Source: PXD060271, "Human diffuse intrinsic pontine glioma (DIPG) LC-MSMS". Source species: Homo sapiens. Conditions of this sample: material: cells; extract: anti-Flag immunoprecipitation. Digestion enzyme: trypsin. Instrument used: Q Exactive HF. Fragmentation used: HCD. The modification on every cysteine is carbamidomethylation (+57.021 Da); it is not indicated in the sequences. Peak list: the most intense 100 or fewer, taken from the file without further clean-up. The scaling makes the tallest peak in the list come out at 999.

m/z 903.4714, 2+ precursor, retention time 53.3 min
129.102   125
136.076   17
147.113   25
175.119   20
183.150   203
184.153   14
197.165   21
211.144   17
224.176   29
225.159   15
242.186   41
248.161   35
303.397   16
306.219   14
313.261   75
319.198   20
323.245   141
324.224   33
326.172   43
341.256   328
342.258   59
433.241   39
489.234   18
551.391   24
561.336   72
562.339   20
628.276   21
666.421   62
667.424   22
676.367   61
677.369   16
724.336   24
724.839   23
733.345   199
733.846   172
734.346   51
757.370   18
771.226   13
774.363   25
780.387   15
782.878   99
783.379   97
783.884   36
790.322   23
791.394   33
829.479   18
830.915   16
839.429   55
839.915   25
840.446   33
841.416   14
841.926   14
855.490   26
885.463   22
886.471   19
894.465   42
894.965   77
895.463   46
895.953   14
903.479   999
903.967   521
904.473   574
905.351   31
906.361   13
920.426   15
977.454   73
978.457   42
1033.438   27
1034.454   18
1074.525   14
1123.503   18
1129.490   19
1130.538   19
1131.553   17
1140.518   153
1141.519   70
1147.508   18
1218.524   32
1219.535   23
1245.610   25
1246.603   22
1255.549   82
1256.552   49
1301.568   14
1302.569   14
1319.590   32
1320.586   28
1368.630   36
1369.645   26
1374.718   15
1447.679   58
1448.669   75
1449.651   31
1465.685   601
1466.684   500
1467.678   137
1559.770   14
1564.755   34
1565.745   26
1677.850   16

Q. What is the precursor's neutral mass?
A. 1804.928 Da [(m/z − 1.00728) × 2].

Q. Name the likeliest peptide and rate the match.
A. KLVPLDYGEDDKNATK
Estimated confidence: 99%

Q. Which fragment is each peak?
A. y1-18 129.102, Imm-Y 136.076, y1 147.113, int PL-28 183.150, int PL-28 13C 184.153, int PL 211.144, b2-18 224.176, b2-17 225.159, b2 242.186, y2 248.161, a3 313.261, y3 319.198, b3-18 323.245, b3-17 324.224, int PLD 326.172, b3 341.256, b3 13C 342.258, y4 433.241, y9(2+) 489.234, b5 551.391, y5 561.336, y5 13C 562.339, y11(2+) 628.276, b6 666.421, b6 13C 667.424, y6 676.367, y6 13C 677.369, y13-18(2+) 724.336, y13-18(2+) 13C 724.839, y13(2+) 733.345, y13(2+) 13C 733.846, y13(2+) 13C2 734.346, y7-17 774.363, y14(2+) 782.878, y14(2+) 13C 783.379, y14(2+) 13C2 783.884, y7 791.394, b7 829.479, y15-17(2+) 830.915, y15(2+) 839.429, parent-18(2+) 894.465, parent-17(2+) 894.965, parent-17(2+) 13C 895.463, y8 920.426, y9 977.454, y9 13C 978.457, y10-17 1123.503, y10 1140.518, y10 13C 1141.519, b11 1245.610, b11 13C 1246.603, y11 1255.549, y11 13C 1256.552, y12 1368.630, y12 13C 1369.645, y13-18 1447.679, y13-17 1448.669, y13 1465.685, y13 13C 1466.684, y13 13C2 1467.678, y14 1564.755, y14 13C 1565.745, y15 1677.850

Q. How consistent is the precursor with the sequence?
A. Since the calculated m/z is 903.4676, the error works out to +4.2 ppm.

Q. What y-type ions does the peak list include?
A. y1, y2, y3, y4, y5, y6, y7, y8, y9, y10, y11, y12, y13, y14 and y15.